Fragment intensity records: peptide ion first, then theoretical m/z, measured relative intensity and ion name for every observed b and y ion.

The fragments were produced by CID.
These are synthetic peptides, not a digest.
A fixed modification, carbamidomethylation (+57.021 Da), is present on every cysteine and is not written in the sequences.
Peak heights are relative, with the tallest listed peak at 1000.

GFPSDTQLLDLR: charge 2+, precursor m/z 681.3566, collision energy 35
<peaks>
205.0972: 3 = b2
288.2030: 47 = y2
302.1499: 1 = b3
379.2320: 1 = y6++
389.1819: 3 = b4
403.2299: 32 = y3
487.2693: 2 = y8++
504.2089: 10 = b5
516.3140: 21 = y4
530.7853: 1 = y9++
579.3117: 1000 = y10++
605.2566: 10 = b6
629.3981: 22 = y5
652.8459: 6 = y11++
733.3151: 9 = b7
757.4567: 15 = y6
846.3992: 20 = b8
858.5043: 22 = y7
959.4833: 32 = b9
973.5313: 13 = y8
1060.5634: 17 = y9
1074.5103: 26 = b10
1157.6161: 37 = y10
1187.5942: 8 = b11
1304.6844: 1 = y11
</peaks>

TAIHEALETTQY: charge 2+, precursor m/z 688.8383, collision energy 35
<peaks>
286.1761: 8 = b3
310.1397: 204 = y2
312.1610: 5 = b6++
368.7030: 4 = b7++
411.1874: 149 = y3
423.2350: 34 = b4
433.2243: 60 = b8++
483.7482: 74 = b9++
512.2351: 384 = y4
534.2720: 190 = b10++
546.2538: 10 = y9++
552.2776: 44 = b5
598.3013: 991 = b11++
602.7958: 30 = y10++
623.3148: 211 = b6
641.2777: 218 = y5
736.3988: 512 = b7
754.3618: 75 = y6
825.3989: 16 = y7
865.4414: 1000 = b8
954.4415: 29 = y8
966.4891: 435 = b9
1067.5367: 149 = b10
1091.5004: 17 = y9
1195.5953: 57 = b11
1204.5845: 9 = y10
</peaks>

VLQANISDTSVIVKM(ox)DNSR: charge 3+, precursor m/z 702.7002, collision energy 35
<peaks>
213.1598: 27 = b2
246.1141: 5 = y4++
262.1510: 6 = y2
319.6318: 5 = y5++
341.2183: 76 = b3
376.1939: 16 = y3
412.2554: 47 = b4
433.2134: 10 = y7++
489.7555: 35 = y8++
491.2209: 8 = y4
526.2984: 42 = b5
539.2897: 19 = y9++
582.8057: 31 = y10++
633.3295: 96 = y11++
638.2562: 101 = y5
639.3824: 180 = b6
690.8430: 391 = y12++
726.4145: 25 = b7
734.3590: 587 = y13++
734.9221: 376 = b14++
766.3512: 50 = y6
790.9011: 211 = y14++
808.4398: 71 = b15++
841.4414: 45 = b8
847.9225: 350 = y15++
865.4196: 60 = y7
865.9533: 60 = b16++
883.4411: 947 = y16++
922.9747: 47 = b17++
942.4891: 32 = b9
947.4704: 1000 = y17++
966.4908: 29 = b18++
978.5037: 43 = y8
1004.0124: 51 = y18++
1029.5211: 8 = b10
1077.5721: 7 = y9
1128.5895: 12 = b11
1164.6041: 9 = y10
1241.6736: 9 = b12
1265.6519: 28 = y11
1340.7421: 4 = b13
1468.8369: 1 = b14
</peaks>

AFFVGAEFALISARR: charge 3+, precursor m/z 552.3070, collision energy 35
<peaks>
166.1137: 1 = y2++
175.1190: 2 = y1
201.6322: 1 = y3++
219.1128: 99 = b2
245.1482: 1 = y4++
301.6903: 1 = y5++
358.2323: 2 = y6++
366.1812: 88 = b3
393.7509: 2 = y7++
402.2572: 9 = y3
465.2496: 81 = b4
467.2851: 7 = y8++
489.2892: 1 = y4
522.2711: 13 = b5
567.3250: 43 = y10++
593.3082: 4 = b6
595.8356: 602 = y11++
602.3733: 1 = y5
645.3699: 248 = y12++
715.4573: 1 = y6
718.9041: 1000 = y13++
722.3508: 6 = b7
786.4944: 1 = y7
792.4383: 19 = y14++
869.4192: 6 = b8
933.5629: 1 = y8
1062.6055: 1 = y9
1166.6245: 1 = b11
</peaks>

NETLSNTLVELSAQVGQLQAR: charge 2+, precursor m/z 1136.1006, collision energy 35
<peaks>
345.1405: 3 = b3
374.2146: 84 = y3
458.2245: 10 = b4
487.2987: 204 = y4
529.2911: 12 = y10++
545.2566: 16 = b5
585.8331: 6 = y11++
615.3573: 153 = y5
650.3544: 11 = y12++
659.2995: 22 = b6
672.3787: 1000 = y6
756.4307: 11 = y14++
760.3472: 32 = b7
771.4471: 508 = y7
873.4312: 64 = b8
899.5057: 496 = y8
907.4919: 9 = y17++
964.0340: 25 = y18++
970.5428: 546 = y9
972.4996: 211 = b9
1014.5579: 76 = y19++
1057.5748: 931 = y10
1101.5422: 163 = b10
1170.6589: 477 = y11
1214.6263: 246 = b11
1299.7015: 753 = y12
1301.6583: 192 = b12
1372.6954: 56 = b13
1398.7699: 383 = y13
1500.7540: 176 = b14
1511.8540: 130 = y14
1599.8224: 355 = b15
1612.9017: 83 = y15
1656.8439: 56 = b16
1726.9446: 34 = y16
1784.9025: 103 = b17
1813.9767: 89 = y17
1897.9866: 85 = b18
1927.0607: 12 = y18
</peaks>

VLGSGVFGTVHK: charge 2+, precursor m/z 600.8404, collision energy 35
<peaks>
213.1598: 171 = b2
270.1812: 76 = b3
284.1717: 84 = y2
357.2133: 44 = b4
383.2401: 66 = y3
394.2267: 7 = y7++
414.2347: 55 = b5
422.7374: 49 = y8++
466.2534: 146 = y9++
484.2878: 63 = y4
494.7642: 1000 = y10++
513.3031: 125 = b6
541.3093: 293 = y5
551.3062: 376 = y11++
660.3715: 46 = b7
688.3777: 641 = y6
717.3930: 33 = b8
787.4461: 123 = y7
818.4407: 34 = b9
844.4676: 292 = y8
917.5091: 33 = b10
931.4996: 86 = y9
988.5211: 880 = y10
1054.5680: 189 = b11
1101.6051: 15 = y11
</peaks>

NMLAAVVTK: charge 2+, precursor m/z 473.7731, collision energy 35
<peaks>
147.1128: 6 = y1
246.0907: 344 = b2
248.1605: 21 = y2
259.1708: 1 = y5++
347.2289: 44 = y3
351.2314: 6 = y7++
359.1747: 378 = b3
416.7517: 53 = y8++
430.2119: 106 = b4
446.2973: 58 = y4
501.2490: 25 = b5
517.3344: 168 = y5
588.3715: 618 = y6
600.3174: 26 = b6
699.3858: 25 = b7
701.4556: 1000 = y7
800.4335: 14 = b8
832.4961: 6 = y8
</peaks>

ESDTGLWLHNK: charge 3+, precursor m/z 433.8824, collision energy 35
<peaks>
131.0815: 2 = y2++
147.1128: 10 = y1
217.0819: 16 = b2
256.1530: 83 = y4++
261.1557: 68 = y2
332.1089: 24 = b3
349.1927: 1000 = y5++
398.2146: 122 = y3
405.7347: 227 = y6++
433.1565: 1 = b4
434.2454: 170 = y7++
484.7693: 554 = y8++
490.1780: 6 = b5
511.2987: 143 = y4
520.2458: 11 = b9++
542.2827: 415 = y9++
577.2673: 15 = b10++
603.2620: 6 = b6
697.3780: 157 = y5
789.3414: 1 = b7
810.4621: 1 = y6
902.4254: 1 = b8
</peaks>

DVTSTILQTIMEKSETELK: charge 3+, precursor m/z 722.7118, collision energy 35
<peaks>
215.1026: 21 = b2
260.1969: 11 = y2
310.1685: 3 = y5++
316.1503: 20 = b3
389.2395: 10 = y3
403.1823: 6 = b4
417.7320: 15 = y7++
482.2533: 10 = y8++
490.2871: 12 = y4
504.2300: 18 = b5
547.7736: 46 = y9++
604.3156: 20 = y10++
617.3141: 32 = b6
619.3297: 30 = y5
654.8394: 53 = y11++
706.3618: 57 = y6
730.3981: 15 = b7
730.8869: 15 = b13++
774.4029: 17 = b14++
775.4107: 223 = y13++
831.9528: 104 = y14++
834.4567: 18 = y7
858.4567: 26 = b8
882.4766: 171 = y15++
889.4481: 18 = b16++
925.9926: 230 = y16++
959.5044: 31 = b9
963.4993: 19 = y8
976.5165: 1000 = y17++
1010.5114: 24 = b18++
1026.0507: 12 = y18++
1072.5885: 10 = b10
1094.5398: 5 = y9
1203.6289: 6 = b11
1207.6239: 3 = y10
1308.6715: 1 = y11
1332.6715: 2 = b12
1436.7301: 1 = y12
1460.7665: 1 = b13
1549.8142: 1 = y13
</peaks>

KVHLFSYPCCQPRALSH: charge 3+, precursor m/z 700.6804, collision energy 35
<peaks>
214.1186: 2 = y4++
228.1707: 12 = b2
243.1088: 42 = y2
292.1692: 1 = y5++
313.1947: 6 = b5++
340.6956: 23 = y6++
356.1928: 10 = y3
365.2296: 44 = b3
404.7249: 1 = y7++
427.2299: 12 = y4
438.2423: 18 = b7++
478.3136: 110 = b4
484.7402: 30 = y8++
564.7555: 33 = y9++
566.7841: 17 = b9++
583.3311: 26 = y5
613.2819: 699 = y10++
625.3820: 1000 = b5
646.7994: 32 = b10++
680.3839: 223 = y6
694.8135: 27 = y11++
712.4141: 31 = b6
738.3295: 247 = y12++
759.3550: 10 = b12++
808.4424: 51 = y7
811.8638: 691 = y13++
837.4056: 21 = b13++
868.4058: 402 = y14++
872.9241: 24 = b14++
875.4774: 147 = b7
929.4662: 262 = b15++
936.9352: 305 = y15++
968.4731: 65 = y8
972.9822: 619 = b16++
986.4695: 111 = y16++
1128.5037: 28 = y9
1132.5608: 13 = b9
1225.5565: 86 = y10
1292.5914: 8 = b10
1388.6198: 5 = y11
1420.6500: 10 = b11
1475.6519: 5 = y12
1517.7028: 1 = b12
1622.7202: 5 = y13
1735.8043: 2 = y14
</peaks>

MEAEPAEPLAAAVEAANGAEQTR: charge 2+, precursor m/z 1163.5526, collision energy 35
<peaks>
332.1275: 11 = b3
404.2252: 36 = y3
461.1701: 41 = b4
533.2678: 79 = y4
558.2228: 37 = b5
573.2809: 19 = y11++
604.3049: 33 = y5
629.2599: 61 = b6
644.3180: 19 = y13++
661.3264: 169 = y6
679.8366: 1 = y14++
736.3786: 4 = y15++
758.3026: 287 = b7
775.3693: 261 = y7
784.9050: 37 = y16++
846.4064: 270 = y8
849.4263: 18 = y17++
855.3553: 11 = b8
917.4435: 321 = y9
933.4713: 977 = y19++
968.4393: 75 = b9
997.9926: 100 = y20++
1039.4764: 129 = b10
1046.4861: 540 = y10
1110.5135: 149 = b11
1145.5546: 331 = y11
1181.5507: 59 = b12
1216.5917: 394 = y12
1280.6191: 151 = b13
1287.6288: 367 = y13
1358.6659: 197 = y14
1409.6617: 96 = b14
1471.7500: 27 = y15
1480.6989: 78 = b15
1551.7360: 120 = b16
1568.8027: 1000 = y16
1665.7788: 37 = b17
1697.8453: 83 = y17
1722.8003: 10 = b18
1768.8824: 16 = y18
1793.8374: 25 = b19
1865.9352: 141 = y19
1922.8800: 18 = b20
1994.9778: 4 = y20
</peaks>